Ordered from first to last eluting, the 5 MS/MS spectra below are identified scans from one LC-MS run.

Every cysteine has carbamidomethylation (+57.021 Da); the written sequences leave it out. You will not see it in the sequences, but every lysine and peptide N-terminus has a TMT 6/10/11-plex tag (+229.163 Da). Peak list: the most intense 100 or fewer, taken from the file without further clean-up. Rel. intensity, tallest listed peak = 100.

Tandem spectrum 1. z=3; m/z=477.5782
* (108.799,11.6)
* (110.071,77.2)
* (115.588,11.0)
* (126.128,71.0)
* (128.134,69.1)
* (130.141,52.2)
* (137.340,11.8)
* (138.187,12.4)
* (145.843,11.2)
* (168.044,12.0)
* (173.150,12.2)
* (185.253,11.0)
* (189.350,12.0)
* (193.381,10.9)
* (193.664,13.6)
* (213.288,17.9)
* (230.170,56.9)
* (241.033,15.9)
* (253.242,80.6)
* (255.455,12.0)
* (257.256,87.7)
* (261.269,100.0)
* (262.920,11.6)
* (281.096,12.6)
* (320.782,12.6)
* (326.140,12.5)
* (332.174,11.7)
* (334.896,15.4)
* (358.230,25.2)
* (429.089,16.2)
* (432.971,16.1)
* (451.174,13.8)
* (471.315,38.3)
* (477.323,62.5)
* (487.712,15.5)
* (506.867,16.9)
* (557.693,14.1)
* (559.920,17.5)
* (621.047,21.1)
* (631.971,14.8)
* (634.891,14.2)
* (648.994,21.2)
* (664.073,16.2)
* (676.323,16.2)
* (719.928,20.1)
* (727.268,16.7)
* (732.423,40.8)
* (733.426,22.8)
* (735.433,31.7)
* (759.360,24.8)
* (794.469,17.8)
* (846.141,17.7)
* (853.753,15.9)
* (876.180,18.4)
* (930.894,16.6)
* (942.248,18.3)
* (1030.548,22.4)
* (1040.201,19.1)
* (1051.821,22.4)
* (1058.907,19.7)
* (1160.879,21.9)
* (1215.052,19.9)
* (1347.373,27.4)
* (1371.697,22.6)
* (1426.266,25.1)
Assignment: QIHM(ox)QNQMR (probable, 90%)
Mods: oxidation on M4 | Bonds covered: 3 of 8 | Residues the ladder does not order: H3-M4, Q5-R9
Peak identities:
110.071 → Imm-H
126.128 → tag reporter
128.134 → tag reporter
230.170 → intact tag
130.141 → tag reporter
471.315 → b2
358.230 → b1
759.360 → y6-CH4SO
676.323 → y5

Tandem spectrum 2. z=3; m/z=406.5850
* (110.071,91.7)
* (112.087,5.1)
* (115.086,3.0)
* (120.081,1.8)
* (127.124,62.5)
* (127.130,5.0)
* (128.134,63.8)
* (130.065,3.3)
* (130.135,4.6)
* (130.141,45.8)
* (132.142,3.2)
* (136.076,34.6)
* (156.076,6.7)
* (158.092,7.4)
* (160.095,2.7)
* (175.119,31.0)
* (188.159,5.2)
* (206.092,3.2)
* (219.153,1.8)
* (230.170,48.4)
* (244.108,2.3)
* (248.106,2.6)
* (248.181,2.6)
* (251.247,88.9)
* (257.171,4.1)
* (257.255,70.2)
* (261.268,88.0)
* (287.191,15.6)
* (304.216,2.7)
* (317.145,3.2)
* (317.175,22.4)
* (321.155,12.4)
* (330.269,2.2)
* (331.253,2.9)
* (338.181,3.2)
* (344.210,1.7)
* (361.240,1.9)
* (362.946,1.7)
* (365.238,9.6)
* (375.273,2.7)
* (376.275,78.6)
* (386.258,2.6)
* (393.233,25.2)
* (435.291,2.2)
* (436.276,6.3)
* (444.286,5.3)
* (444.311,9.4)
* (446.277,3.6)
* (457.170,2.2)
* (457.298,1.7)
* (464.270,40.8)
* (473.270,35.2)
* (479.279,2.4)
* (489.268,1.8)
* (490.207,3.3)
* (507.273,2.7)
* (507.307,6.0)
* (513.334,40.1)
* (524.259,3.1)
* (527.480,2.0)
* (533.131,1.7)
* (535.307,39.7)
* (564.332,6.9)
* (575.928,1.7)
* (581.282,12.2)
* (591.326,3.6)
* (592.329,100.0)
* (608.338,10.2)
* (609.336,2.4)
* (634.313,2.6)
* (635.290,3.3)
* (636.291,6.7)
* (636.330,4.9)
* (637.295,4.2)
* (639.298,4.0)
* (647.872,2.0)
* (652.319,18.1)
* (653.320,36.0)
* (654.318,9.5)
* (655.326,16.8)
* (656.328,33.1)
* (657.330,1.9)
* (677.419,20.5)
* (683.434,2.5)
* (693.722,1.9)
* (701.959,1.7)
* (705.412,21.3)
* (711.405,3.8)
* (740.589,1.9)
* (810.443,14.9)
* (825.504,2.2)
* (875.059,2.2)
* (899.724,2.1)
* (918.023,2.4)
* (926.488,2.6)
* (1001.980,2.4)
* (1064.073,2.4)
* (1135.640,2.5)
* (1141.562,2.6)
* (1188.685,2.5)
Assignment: YAAGLHK (confident, 99%)
Mods: only the fixed ones | Bonds covered: 6 of 6 | Residues the ladder does not order: none
Peak identities:
592.329 → b4
110.071 → Imm-H
376.275 → y1
128.134 → tag reporter
127.124 → tag reporter
230.170 → intact tag
130.141 → tag reporter
464.270 → b2
513.334 → y2
535.307 → b3
136.076 → Imm-Y
393.233 → b1
705.412 → b5
677.419 → a5
365.238 → a1
564.332 → a4
436.276 → a2
507.307 → a3
127.130 → tag reporter
130.135 → tag reporter
257.171 → y2++
683.434 → y4

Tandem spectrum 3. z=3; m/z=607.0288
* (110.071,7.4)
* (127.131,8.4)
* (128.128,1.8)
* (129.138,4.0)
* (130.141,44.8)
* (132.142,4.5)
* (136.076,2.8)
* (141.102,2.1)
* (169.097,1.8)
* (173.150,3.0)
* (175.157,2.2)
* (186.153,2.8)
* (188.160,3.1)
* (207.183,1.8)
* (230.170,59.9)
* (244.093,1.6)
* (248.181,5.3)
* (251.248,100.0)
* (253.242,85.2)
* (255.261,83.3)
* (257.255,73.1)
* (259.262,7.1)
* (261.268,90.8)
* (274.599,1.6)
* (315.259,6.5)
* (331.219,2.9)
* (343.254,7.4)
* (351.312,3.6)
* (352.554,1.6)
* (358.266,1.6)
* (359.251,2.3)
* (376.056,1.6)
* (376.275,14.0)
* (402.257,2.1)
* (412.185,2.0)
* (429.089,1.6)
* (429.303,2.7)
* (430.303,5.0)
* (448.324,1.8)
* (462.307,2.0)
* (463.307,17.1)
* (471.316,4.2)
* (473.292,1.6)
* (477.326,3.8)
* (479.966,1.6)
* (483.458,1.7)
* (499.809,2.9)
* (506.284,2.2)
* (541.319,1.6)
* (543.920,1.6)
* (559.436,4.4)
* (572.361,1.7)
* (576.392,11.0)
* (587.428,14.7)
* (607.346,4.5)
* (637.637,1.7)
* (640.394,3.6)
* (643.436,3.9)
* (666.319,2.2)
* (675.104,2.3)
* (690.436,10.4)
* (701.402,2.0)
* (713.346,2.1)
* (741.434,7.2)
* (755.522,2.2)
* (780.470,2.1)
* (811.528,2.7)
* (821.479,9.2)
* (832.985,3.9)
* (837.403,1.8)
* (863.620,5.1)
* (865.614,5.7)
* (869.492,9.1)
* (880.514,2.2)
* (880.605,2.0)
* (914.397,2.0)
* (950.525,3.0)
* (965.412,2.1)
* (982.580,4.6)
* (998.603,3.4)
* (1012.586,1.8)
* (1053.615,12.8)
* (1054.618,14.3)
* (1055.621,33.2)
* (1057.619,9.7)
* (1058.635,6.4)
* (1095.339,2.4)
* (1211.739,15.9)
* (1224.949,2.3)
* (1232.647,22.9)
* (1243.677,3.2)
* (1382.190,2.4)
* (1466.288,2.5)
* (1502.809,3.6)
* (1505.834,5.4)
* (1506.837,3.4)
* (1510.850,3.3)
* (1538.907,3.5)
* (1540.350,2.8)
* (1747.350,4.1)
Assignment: KPANEMNLSK (probable, 90%)
Mods: only the fixed ones | Bonds covered: 8 of 9 | Residues the ladder does not order: P2-A3
Peak identities:
230.170 → intact tag
130.141 → tag reporter
1232.647 → y9
463.307 → y2
587.428 → b1
376.275 → y1
576.392 → y3
690.436 → y4
821.479 → y5
127.131 → tag reporter
559.436 → a1
129.138 → tag reporter
998.603 → b5
1243.677 → b7
950.525 → y6
499.809 → b5++
359.251 → y1-NH3
755.522 → b3
128.128 → tag reporter
358.266 → y1-H2O

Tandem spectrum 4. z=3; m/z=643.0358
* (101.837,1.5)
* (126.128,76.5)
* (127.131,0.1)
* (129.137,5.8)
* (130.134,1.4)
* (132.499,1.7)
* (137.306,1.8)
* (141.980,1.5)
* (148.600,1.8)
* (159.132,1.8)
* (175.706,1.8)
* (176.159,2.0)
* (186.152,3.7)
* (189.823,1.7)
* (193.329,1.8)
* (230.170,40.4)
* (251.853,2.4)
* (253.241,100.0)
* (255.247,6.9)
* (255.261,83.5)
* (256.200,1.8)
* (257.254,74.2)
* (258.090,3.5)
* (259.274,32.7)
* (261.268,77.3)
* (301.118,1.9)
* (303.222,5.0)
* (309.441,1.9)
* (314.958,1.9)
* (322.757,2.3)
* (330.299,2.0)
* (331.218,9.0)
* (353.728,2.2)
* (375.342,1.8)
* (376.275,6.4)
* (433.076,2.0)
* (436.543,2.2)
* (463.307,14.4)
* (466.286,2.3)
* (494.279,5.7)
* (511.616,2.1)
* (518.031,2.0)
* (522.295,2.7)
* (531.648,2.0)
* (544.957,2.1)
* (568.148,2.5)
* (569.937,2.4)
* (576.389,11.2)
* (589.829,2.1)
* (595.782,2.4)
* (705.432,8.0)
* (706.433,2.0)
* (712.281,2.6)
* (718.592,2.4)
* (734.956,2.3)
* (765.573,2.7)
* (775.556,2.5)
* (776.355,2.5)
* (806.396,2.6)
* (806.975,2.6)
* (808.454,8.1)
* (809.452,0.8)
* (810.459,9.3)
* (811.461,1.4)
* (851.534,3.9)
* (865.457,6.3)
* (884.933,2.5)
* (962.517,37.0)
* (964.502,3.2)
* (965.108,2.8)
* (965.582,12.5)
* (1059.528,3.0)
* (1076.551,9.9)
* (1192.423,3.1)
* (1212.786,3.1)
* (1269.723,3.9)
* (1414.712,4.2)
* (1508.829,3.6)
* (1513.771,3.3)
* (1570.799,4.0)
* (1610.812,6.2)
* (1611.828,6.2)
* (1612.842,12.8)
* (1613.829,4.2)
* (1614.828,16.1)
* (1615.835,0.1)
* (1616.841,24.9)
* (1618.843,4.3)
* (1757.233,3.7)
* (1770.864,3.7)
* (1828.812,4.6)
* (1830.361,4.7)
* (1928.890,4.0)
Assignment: TYKNPCELSK (confident, 99%)
Mods: only the fixed ones | Bonds covered: 9 of 9 | Residues the ladder does not order: none
Peak identities:
126.128 → tag reporter
230.170 → intact tag
962.517 → y6
463.307 → y2
965.582 → b4
576.389 → y3
1076.551 → y7
331.218 → b1
705.432 → y4
376.275 → y1
865.457 → y5
129.137 → tag reporter
494.279 → b2
303.222 → a1
851.534 → b3
1059.528 → y7-NH3
466.286 → a2
706.433 → y4 13C
130.134 → tag reporter
127.131 → tag reporter

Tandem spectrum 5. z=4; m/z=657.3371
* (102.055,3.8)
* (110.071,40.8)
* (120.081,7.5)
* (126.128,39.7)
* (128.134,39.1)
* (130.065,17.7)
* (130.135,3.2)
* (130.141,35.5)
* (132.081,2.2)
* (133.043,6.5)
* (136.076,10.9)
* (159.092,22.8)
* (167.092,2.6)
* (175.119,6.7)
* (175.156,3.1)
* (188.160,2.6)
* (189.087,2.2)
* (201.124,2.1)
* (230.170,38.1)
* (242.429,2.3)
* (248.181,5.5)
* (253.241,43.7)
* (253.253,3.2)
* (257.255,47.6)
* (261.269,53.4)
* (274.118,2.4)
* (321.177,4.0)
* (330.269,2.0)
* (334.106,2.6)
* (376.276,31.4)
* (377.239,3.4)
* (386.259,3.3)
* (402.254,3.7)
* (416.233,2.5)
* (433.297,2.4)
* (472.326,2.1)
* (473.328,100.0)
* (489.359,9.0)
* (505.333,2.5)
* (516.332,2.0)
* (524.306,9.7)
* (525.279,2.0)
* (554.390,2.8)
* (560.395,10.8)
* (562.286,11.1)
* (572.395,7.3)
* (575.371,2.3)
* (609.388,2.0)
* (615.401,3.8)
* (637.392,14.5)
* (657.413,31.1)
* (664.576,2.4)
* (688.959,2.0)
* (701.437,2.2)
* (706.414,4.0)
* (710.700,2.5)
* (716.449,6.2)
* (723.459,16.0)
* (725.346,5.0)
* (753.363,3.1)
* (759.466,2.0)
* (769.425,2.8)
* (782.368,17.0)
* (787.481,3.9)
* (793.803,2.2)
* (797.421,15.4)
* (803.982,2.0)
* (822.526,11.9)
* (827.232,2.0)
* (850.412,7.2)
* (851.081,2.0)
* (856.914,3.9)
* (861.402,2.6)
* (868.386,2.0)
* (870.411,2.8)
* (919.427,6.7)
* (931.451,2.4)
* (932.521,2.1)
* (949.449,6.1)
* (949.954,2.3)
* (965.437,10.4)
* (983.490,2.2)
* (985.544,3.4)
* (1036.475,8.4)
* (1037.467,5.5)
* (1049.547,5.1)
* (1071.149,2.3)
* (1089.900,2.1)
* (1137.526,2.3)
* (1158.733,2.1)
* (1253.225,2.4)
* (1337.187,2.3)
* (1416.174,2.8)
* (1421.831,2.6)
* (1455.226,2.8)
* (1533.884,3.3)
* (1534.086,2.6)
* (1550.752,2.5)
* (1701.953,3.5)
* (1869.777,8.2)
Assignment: TACYGHFGRPEFSWEVPK (confident, 99%)
Mods: only the fixed ones | Bonds covered: 11 of 17 | Residues the ladder does not order: T1-A2, F7-E11, F12-S13
Peak identities:
473.328 → y2
110.071 → Imm-H
126.128 → tag reporter
128.134 → tag reporter
230.170 → intact tag
130.141 → tag reporter
376.276 → y1
159.092 → Imm-W
782.368 → b5
562.286 → b3
136.076 → Imm-Y
120.081 → Imm-F
572.395 → y3
919.427 → b6
133.043 → Imm-C(cam)
725.346 → b4
102.055 → Imm-E
402.254 → b2
130.135 → tag reporter
753.363 → b11++
870.411 → b13++
861.402 → b13-H2O++
701.437 → y4
Probably mixed in: FFICHADGSGTELMR (3+), giving y1 175.119, b2 524.306, b3 637.392, b4 797.421, y8 850.412, y9 965.437, y10 1036.475

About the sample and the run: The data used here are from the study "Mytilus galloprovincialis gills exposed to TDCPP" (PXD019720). Biological source: Mytilus galloprovincialis. Mediterranean mussels were exposed for 7 and 28 days to seawater (control), an acetone solvent control, or 10 µg/L of the flame retardant TDCPP, and their gill proteomes were compared. Gill protein pools from the six treatments were labelled with TMT 6-plex, with one pool per treatment in each of three multiplexed experiments. Each experiment was split into eight high-pH reversed-phase fractions. Conditions of this sample: run type: fraction series; material: gills; mixed conditions: control, solvent control (acetone) and TDCPP 10 µg/L at 7 and 28 days; extract: high pH reversed-phase peptide fraction; fraction: fraction 6. Digestion of the proteins employed trypsin. The mass spectrometer used for acquisition was LTQ Orbitrap Elite.